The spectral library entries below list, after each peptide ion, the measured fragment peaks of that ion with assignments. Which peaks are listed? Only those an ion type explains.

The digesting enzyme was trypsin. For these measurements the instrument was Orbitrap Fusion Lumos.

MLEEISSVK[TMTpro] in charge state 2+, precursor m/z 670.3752
<peaks>
724.45/100 y4
451.32/69 y1
217.14/42 a2
637.42/36 y3
374.17/33 b3
245.13/28 b2
550.39/28 y2
503.22/26 b4
837.54/22 y5
259.09/22 internal-EE
372.18/22 internal-LEE
966.58/10 y6
243.13/10 internal-LE
1095.62/7 y7
354.17/7 internal-LEE-H2O
706.44/6 y4-H2O
241.08/6 internal-EE-H2O
305.21/5 cleaved tag
588.30/5 a5
475.22/5 a4
215.14/4 internal-LE-CO
231.10/4 internal-EE-CO
619.41/3 y3-H2O
356.16/3 b3-H2O
485.21/2 b4-H2O
948.57/2 y6-H2O
485.26/2 internal-LEEI
616.30/2 b5
1077.61/1 y7-H2O
</peaks>
Confidence: high

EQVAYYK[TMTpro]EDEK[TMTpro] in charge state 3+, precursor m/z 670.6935
<peaks>
339.17/100 b3-H2O
628.87/91 y5(2+)
451.32/82 y1
710.40/82 y6(2+)
240.10/76 b2-H2O
258.11/72 b2
791.93/69 y7(2+)
410.20/58 b4-H2O
580.36/40 y2
827.45/39 y8(2+)
695.39/36 y3
305.21/34 cleaved tag
824.43/32 y4
357.18/30 b3
428.22/19 b4
830.47/18 internal-AYYK[TMTpro]
840.44/15 internal-YK[TMTpro]ED
562.35/14 y2-H2O
</peaks>
Confidence: high

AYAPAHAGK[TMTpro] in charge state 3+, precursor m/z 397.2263
<peaks>
579.38/100 y3
136.08/97 imm Y
207.11/91 a2
508.34/83 y2
358.72/70 y4(2+)
110.07/37 imm H
442.77/31 y6(2+)
235.11/28 b2
209.10/21 internal-AH
377.19/19 internal-APAH
451.32/18 y1
478.29/17 y7(2+)
394.24/16 y5(2+)
306.16/13 internal-PAH
787.47/13 y5
716.44/10 y4
305.21/8 cleaved tag
295.51/5 y6(3+)
280.14/3 internal-AHA
</peaks>
Confidence: high

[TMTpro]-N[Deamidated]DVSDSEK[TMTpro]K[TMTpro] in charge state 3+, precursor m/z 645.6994
<peaks>
550.35/100 y4(2+)
420.24/83 b1
836.40/59 b5
535.27/38 b2
758.43/37 y8(2+)
700.92/30 y7(2+)
451.32/23 y1
305.21/18 cleaved tag
1052.47/17 b7
721.37/16 b4
639.69/14 prec-H2O(3+)
608.36/12 y5(2+)+i
607.87/11 y5(2+)
651.37/11 y6(2+)
442.31/10 y2(2+)
</peaks>
Confidence: high